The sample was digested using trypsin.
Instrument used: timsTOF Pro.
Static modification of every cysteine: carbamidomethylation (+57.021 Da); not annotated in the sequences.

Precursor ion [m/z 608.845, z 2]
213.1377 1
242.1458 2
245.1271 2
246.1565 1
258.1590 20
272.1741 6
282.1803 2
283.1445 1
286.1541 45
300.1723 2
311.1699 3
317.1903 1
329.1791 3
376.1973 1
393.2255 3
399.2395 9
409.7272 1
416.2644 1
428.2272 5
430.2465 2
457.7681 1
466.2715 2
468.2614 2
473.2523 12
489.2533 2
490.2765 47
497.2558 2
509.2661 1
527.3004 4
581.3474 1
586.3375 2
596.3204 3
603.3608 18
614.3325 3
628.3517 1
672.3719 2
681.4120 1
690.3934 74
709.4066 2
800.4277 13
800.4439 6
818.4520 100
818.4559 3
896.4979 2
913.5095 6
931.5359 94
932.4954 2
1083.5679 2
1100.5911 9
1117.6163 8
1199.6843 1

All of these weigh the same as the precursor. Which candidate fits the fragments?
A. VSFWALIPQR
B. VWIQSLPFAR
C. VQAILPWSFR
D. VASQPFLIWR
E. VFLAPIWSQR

B, sequence VWIQSLPFAR.

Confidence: near certain, 99%
Annotated peaks: {"245.13": "int. PF", "246.16": "y2", "258.16": "a2", "272.17": "int. WI-CO", "286.15": "b2", "300.17": "int. WI", "311.17": "int. IQS-H2O", "329.18": "int. IQS", "376.20": "y3-NH3", "393.23": "y3", "399.24": "b3", "409.73": "y7²⁺", "428.23": "int. WIQ", "466.27": "y8²⁺", "473.25": "y4-NH3", "490.28": "y4", "527.30": "b4", "586.34": "y5-NH3", "596.32": "b5-H2O", "603.36": "y5", "614.33": "b5", "690.39": "y6", "709.41": "b6-H2O", "800.44": "y7-H2O", "818.45": "y7", "931.54": "y8", "1100.59": "y9-NH3", "1117.62": "y9"}